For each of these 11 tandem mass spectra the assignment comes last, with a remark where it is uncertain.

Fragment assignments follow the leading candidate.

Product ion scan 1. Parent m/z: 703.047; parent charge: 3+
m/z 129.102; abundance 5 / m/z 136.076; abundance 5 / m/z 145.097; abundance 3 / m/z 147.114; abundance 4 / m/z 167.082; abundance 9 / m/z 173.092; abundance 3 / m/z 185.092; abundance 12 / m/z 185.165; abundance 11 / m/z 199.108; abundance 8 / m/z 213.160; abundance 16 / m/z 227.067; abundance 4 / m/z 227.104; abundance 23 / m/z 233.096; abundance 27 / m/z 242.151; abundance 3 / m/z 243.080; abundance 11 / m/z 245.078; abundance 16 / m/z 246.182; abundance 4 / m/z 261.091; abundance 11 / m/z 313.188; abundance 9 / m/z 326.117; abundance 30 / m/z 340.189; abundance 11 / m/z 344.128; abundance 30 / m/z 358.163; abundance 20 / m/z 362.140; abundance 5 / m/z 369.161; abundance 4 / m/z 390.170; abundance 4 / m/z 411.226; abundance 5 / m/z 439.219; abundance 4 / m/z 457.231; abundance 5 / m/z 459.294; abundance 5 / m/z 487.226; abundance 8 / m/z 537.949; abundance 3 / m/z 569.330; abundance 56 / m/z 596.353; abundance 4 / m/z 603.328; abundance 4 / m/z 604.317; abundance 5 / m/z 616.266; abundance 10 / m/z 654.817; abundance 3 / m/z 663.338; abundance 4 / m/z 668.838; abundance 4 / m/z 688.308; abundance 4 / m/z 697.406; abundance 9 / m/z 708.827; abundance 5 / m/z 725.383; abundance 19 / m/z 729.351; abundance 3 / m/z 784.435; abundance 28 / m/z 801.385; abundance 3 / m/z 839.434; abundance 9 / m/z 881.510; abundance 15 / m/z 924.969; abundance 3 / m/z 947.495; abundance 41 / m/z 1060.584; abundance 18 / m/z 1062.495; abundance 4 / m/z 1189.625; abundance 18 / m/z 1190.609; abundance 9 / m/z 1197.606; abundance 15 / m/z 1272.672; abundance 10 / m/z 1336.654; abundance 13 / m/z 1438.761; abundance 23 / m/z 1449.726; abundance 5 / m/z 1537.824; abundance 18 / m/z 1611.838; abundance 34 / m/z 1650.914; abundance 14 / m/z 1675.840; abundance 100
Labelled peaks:
y_1 +K	147.114
y_2 +V	246.182
y_5 +PPE	569.330
y_8 +PSK	881.510
y_11 +SDN	1197.606
y_12++ +Q	663.338
y_13 +L	1438.761
y_14 +V	1537.824
y_15 +L	1650.914
b_2 +ED	245.078
b_3 +L	358.163
b_4 +V	457.231
y_1-H2O	129.102
b_2-H2O	227.067
b_4-H2O	439.219
internal PSK	313.188
Best hit: EDLVLVLQSDNPSKPPEVK [99%]
Elemental formula: C93H155N23O32

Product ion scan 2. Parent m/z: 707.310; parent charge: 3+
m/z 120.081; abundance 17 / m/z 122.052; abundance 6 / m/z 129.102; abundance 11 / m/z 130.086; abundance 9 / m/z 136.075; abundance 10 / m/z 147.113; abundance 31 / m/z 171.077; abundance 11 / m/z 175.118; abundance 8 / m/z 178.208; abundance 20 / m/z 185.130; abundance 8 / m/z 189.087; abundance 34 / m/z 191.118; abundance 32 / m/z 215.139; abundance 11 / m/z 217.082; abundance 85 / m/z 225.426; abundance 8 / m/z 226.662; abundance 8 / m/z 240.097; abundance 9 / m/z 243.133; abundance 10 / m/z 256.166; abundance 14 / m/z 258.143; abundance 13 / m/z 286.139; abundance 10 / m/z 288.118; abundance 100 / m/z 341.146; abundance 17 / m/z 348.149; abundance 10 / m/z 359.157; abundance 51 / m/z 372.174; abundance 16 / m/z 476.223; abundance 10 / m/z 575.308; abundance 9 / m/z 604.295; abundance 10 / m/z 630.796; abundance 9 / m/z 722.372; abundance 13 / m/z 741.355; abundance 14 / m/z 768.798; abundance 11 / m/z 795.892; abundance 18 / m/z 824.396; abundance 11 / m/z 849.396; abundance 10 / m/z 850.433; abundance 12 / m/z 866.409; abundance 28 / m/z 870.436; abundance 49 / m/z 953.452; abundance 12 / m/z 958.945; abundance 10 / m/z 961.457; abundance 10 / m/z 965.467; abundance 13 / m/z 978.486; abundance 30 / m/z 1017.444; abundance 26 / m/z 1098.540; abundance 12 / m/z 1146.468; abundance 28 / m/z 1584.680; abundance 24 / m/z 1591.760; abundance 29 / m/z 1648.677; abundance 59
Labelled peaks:
y_1 +K	147.113
y_5	604.295
y_6 +H	741.355
y_8 +EM(ox)	1017.444
y_9 +E	1146.468
y_13	1648.677
b_2 +TD	217.082
b_3 +A	288.118
b_4 +A	359.157
y_1-H2O	129.102
y_1-NH3	130.086
y_2-H2O	258.143
y_13-CH4SO	1584.680
b_4-H2O	341.146
a_2	189.087
internal AI	185.130
internal LE-CO	215.139
internal LE	243.133
internal AAI	256.166
internal LEE	372.174
Best hit: TDAAILEEMEEM(ox)HQEAEK [98%]
Elemental formula: C86H138N22O36S2

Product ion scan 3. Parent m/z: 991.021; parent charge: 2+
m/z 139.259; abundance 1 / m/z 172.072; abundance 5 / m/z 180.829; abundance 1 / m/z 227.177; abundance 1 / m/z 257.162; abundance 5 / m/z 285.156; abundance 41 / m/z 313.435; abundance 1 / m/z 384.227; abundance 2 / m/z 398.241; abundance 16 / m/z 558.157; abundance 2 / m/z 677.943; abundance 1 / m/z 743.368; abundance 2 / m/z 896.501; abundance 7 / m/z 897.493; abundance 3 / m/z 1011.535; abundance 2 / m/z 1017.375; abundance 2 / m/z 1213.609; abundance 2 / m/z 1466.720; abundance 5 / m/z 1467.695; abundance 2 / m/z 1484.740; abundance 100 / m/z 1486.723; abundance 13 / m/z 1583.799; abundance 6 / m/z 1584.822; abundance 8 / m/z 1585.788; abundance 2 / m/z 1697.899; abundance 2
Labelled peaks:
y_7	896.501
y_8 +D	1011.535
y_10 +TT	1213.609
y_13 +PSS	1484.740
y_14 +V	1583.799
b_2 +NG	172.072
b_3 +L	285.156
b_4 +L	398.241
y_13-H2O	1466.720
y_13-NH3	1467.695
a_3	257.162
internal LL	227.177
Best hit: NGLLVPSSTTDTELQHIR [45%]; or NGLIVPSSTTDTELQHIR [45%]
Mass alone cannot separate the I and L versions.

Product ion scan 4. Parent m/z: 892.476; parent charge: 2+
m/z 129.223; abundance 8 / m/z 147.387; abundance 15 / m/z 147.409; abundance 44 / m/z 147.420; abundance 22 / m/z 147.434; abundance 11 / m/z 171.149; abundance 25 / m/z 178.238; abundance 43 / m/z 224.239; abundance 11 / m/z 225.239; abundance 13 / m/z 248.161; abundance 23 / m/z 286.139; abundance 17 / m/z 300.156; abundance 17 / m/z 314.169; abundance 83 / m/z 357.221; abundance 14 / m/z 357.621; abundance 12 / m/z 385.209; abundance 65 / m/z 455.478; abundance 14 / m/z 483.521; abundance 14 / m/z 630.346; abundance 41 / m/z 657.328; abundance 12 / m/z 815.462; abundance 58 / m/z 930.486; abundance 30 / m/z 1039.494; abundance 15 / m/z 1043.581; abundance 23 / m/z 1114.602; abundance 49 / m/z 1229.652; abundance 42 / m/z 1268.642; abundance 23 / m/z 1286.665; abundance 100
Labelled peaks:
y_2 +TK	248.161
y_9	1114.602
y_10 +D	1229.652
b_3 +IAE	314.169
Best hit: IAEQLDFVNHNVRTK [90%]
Elemental formula: C78H126N24O24

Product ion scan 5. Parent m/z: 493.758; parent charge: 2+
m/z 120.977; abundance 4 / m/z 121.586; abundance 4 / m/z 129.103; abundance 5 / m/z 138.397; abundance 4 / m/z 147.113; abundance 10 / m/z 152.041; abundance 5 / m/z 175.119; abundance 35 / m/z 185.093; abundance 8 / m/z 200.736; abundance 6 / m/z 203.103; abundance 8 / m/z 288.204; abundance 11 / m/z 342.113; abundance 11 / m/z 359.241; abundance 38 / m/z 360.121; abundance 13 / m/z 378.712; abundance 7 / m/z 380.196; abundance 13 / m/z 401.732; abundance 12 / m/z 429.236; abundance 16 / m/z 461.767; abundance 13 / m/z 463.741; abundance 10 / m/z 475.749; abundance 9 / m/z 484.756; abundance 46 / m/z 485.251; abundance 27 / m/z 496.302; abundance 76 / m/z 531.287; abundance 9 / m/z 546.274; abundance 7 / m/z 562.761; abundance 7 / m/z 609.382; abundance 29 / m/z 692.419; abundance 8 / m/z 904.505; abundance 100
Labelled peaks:
y_1 +R	175.119
y_2 +L	288.204
y_3 +A	359.241
y_4 +H	496.302
y_5 +L	609.382
y_6++ +M(ox)	378.712
y_7++ +T	429.236
y_6-CH4SO	692.419
b_3-H2O	360.121
a_2	203.103
p-H2O++	484.756
p-NH3++	485.251
Best hit: ETM(ox)LHALR [99%]
Elemental formula: C41H71N13O13S

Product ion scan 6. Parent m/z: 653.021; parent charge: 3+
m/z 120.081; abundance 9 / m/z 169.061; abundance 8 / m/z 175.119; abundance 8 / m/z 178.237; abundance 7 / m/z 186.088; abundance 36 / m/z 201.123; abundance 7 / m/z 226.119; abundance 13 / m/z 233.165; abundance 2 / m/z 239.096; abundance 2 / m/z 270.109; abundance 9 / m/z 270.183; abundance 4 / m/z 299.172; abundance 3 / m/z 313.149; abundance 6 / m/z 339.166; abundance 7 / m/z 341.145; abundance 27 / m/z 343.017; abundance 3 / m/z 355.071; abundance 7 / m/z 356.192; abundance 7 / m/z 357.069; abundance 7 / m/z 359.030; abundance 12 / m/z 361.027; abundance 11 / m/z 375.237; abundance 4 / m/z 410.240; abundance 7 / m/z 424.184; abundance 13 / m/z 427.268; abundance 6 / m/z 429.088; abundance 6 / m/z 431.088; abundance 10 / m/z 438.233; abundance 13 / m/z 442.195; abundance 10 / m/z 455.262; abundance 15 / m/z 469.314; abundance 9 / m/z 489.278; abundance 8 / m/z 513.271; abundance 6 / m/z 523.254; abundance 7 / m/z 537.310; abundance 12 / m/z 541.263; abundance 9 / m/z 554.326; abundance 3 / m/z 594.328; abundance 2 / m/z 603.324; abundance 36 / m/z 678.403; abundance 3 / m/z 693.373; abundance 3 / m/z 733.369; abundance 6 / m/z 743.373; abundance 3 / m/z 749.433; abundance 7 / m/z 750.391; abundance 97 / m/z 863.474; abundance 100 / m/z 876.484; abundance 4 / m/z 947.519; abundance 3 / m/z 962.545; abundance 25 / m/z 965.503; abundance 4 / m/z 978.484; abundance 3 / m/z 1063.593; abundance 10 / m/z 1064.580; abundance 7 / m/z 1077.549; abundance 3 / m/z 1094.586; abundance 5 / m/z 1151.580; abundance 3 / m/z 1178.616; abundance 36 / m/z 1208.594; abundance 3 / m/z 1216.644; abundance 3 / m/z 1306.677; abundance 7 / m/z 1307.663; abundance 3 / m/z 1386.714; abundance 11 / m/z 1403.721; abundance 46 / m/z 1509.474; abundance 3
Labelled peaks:
y_1 +R	175.119
y_3 +TV	375.237
y_4 +N	489.278
y_5 +N	603.324
y_6 +F	750.391
y_7 +L	863.474
y_8 +V	962.545
y_9 +T	1063.593
y_10 +D	1178.616
y_11 +Q	1306.677
y_12 +P	1403.721
b_2 +AN	186.088
b_3 +I	299.172
b_4 +G	356.192
b_5 +V	455.262
b_6 +V	554.326
b_11	1094.586
y_6-NH3	733.369
y_12-NH3	1386.714
b_2-NH3	169.061
b_4-NH3	339.166
b_5-NH3	438.233
b_10-NH3	978.484
a_5	427.268
internal TV	201.123
internal PQ	226.119
internal IGV	270.183
internal PQD	341.145
internal PQDT	442.195
internal PQDTV	541.263
imm. F	120.081
Best hit: ANIGVVPQDTVLFNNTVR [99%]
Elemental formula: C86H141N25O27

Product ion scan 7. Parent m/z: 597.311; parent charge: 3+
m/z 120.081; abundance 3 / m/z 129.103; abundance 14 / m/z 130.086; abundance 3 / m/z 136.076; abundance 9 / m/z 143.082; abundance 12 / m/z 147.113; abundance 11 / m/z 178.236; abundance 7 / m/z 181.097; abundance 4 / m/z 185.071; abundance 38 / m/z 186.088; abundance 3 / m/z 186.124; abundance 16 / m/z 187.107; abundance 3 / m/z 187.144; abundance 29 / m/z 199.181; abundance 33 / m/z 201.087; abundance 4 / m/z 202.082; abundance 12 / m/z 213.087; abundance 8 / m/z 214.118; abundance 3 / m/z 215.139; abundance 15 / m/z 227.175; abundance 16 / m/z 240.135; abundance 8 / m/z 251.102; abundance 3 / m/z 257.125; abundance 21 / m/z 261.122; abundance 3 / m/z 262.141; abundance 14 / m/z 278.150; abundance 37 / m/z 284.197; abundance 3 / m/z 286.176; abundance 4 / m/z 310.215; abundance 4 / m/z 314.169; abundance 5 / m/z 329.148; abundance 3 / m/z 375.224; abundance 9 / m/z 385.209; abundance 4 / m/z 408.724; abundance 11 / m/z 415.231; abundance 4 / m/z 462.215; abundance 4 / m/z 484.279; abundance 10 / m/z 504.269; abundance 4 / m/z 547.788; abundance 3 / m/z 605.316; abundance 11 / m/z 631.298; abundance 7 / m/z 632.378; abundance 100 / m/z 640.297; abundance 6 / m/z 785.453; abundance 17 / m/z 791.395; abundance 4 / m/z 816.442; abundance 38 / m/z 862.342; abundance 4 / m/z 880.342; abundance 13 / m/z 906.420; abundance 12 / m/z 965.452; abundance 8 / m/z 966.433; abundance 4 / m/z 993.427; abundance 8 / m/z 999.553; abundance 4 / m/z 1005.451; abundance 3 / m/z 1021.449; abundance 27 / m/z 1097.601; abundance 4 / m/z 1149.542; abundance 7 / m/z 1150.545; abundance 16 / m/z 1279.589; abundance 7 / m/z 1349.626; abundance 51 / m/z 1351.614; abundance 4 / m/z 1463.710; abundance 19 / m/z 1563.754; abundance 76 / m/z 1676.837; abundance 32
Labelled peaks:
y_1 +K	147.113
y_2 +D	262.141
y_3 +L	375.224
y_4 +E	504.269
y_5 +T	605.316
y_6 +W	791.395
y_7 +D	906.420
y_8 +D	1021.449
y_9 +K	1149.542
y_11 +AE	1349.626
y_13 +TL	1563.754
y_14 +L	1676.837
b_2 +IL	227.175
y_1-H2O	129.103
y_1-NH3	130.086
b_3-H2O	310.215
a_2	199.181
internal TLA	286.176
internal LAE	314.169
Best hit: ILTLAEKDDWTELDK [99%]
Elemental formula: C80H128N18O28

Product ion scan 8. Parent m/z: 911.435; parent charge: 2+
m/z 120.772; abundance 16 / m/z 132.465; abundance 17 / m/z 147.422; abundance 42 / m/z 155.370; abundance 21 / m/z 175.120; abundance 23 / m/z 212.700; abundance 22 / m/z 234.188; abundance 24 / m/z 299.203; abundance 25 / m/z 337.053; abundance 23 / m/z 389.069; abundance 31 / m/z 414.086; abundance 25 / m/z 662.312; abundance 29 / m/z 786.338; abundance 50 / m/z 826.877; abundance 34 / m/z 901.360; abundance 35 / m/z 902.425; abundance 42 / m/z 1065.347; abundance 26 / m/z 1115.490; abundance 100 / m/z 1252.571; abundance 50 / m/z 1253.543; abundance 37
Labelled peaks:
y_1 +R	175.120
y_6	786.338
y_7 +D	901.360
y_9 +TL	1115.490
y_10 +H	1252.571
p-H2O++	902.425
Best hit: VAGATGLHTLDQHC(cam)GER [90%]
Elemental formula: C74H120N26O26S

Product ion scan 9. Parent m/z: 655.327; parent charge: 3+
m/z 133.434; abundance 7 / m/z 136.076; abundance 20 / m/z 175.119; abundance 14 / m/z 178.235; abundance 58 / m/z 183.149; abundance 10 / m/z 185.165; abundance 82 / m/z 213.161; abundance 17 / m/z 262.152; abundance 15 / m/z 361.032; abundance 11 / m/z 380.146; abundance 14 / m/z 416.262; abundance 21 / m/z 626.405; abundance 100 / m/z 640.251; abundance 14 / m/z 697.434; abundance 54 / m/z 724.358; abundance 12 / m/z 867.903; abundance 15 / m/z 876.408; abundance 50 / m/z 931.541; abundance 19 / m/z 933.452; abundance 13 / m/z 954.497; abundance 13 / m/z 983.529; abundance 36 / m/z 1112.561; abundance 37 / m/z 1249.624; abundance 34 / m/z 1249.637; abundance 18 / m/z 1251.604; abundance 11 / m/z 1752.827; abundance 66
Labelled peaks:
y_1 +R	175.119
y_3 +LQ	416.262
y_5 +PL	626.405
y_6 +A	697.434
y_9 +GND	983.529
y_10 +E	1112.561
y_11 +H	1249.624
y_15++	876.408
b_2 +VL	213.161
y_15-NH3++	867.903
a_2	185.165
Best hit: VLDQQMHEGNDAPLLQR [99%]
Elemental formula: C82H134N26O28S

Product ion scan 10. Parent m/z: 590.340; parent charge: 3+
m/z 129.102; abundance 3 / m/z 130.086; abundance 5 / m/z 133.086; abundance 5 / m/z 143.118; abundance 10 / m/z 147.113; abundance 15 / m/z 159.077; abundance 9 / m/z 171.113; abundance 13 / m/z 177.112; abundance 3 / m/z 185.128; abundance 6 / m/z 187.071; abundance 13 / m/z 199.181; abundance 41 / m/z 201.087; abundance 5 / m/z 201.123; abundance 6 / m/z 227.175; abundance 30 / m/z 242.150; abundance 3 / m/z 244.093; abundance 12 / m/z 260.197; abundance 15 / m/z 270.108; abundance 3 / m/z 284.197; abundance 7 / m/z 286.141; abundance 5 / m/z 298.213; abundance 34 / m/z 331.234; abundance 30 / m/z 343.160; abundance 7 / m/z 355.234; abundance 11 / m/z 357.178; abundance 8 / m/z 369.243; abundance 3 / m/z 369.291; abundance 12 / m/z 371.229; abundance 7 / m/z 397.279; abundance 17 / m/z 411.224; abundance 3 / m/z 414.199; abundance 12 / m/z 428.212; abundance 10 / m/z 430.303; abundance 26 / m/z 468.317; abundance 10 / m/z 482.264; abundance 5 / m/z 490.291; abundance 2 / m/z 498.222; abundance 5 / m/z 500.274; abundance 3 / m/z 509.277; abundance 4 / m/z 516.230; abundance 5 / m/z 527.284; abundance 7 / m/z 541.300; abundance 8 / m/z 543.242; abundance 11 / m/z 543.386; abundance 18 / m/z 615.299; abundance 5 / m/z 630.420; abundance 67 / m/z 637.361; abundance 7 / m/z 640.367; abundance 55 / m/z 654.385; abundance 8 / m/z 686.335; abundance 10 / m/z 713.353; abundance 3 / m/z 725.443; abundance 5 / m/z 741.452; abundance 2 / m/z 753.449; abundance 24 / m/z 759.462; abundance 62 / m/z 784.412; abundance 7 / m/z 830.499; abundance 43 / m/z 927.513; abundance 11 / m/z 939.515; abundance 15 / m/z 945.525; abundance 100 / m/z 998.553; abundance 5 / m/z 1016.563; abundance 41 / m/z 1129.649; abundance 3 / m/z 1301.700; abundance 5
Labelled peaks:
y_1 +K	147.113
y_2 +L	260.197
y_3 +A	331.234
y_4 +V	430.303
y_5 +L	543.386
y_6 +S	630.420
y_7 +E	759.462
y_8 +A	830.499
y_9 +D	945.525
y_10 +A	1016.563
y_11 +L	1129.649
y_13 +GD	1301.700
b_2 +LL	227.175
b_3 +A	298.213
b_4 +V	397.279
b_5 +A	468.317
b_7 +GD	640.367
b_8 +L	753.449
b_10 +AD	939.515
y_1-H2O	129.102
y_1-NH3	130.086
y_7-H2O	741.452
y_7-H2O++	371.229
y_9-H2O	927.513
y_10-H2O	998.553
y_10-NH3++	500.274
a_2	199.181
internal AV-CO	143.118
internal AD-CO	159.077
internal AV	171.113
internal LA	185.128
internal AD	187.071
internal AE	201.087
internal SL	201.123
internal AVA	242.150
internal AGD	244.093
internal LAV	284.197
internal GDL	286.141
internal VAGD	343.160
internal LAVA	355.234
internal AGDL	357.178
Best hit: LLAVAGDLADAESLVALK [99%]
Elemental formula: C79H137N19O26

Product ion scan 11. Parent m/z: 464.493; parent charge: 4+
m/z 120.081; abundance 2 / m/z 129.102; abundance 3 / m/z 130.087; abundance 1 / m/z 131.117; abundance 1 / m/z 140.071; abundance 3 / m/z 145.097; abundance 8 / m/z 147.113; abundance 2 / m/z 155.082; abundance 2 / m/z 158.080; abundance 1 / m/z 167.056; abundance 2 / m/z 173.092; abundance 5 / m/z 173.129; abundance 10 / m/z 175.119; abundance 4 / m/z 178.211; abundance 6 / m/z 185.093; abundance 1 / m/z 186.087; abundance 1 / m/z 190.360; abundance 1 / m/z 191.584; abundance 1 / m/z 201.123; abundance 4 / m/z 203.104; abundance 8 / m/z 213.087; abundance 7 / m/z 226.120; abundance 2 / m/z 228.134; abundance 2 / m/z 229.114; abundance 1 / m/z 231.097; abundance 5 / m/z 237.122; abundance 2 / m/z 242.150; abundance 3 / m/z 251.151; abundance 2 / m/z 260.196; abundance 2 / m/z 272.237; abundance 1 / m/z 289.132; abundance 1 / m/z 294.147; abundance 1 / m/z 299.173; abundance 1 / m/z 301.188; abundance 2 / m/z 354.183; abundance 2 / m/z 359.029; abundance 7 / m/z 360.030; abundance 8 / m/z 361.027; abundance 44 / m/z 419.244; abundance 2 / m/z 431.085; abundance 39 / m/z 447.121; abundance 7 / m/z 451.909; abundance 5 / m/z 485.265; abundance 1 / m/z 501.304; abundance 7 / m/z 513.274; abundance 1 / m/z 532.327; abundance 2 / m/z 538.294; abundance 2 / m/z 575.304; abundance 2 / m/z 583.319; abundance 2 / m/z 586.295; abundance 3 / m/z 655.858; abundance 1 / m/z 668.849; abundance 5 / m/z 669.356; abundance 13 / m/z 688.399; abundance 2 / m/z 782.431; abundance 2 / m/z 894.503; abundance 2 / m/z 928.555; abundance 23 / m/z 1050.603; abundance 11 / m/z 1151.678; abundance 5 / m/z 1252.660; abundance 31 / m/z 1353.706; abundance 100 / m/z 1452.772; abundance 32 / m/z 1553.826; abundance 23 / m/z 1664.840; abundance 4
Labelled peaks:
y_1 +R	175.119
y_3 +IM	419.244
y_4 +L	532.327
y_7 +PHQ	894.503
y_8 +R	1050.603
y_9++ +D	583.319
y_10 +S	1252.660
y_11 +T	1353.706
y_11+++	451.909
y_12 +V	1452.772
y_13 +T	1553.826
b_2 +AT	173.092
y_2-NH3	289.132
y_11-NH3++	668.849
y_14-H2O	1664.840
b_2-H2O	155.082
a_2	145.097
internal TV-CO	173.129
internal TV	201.123
internal TE-CO	203.104
internal TE-H2O	213.087
internal TE	231.097
internal QL	242.150
Best hit: ATETVTSDRPHQLIMR [99%]
Elemental formula: C77H131N25O26S

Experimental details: Species in the dataset: Spodoptera frugiperda and Trichoplusia ni. Enzyme used for proteolysis: trypsin. The software merged each recognised isotope cluster into one peak at charge 1.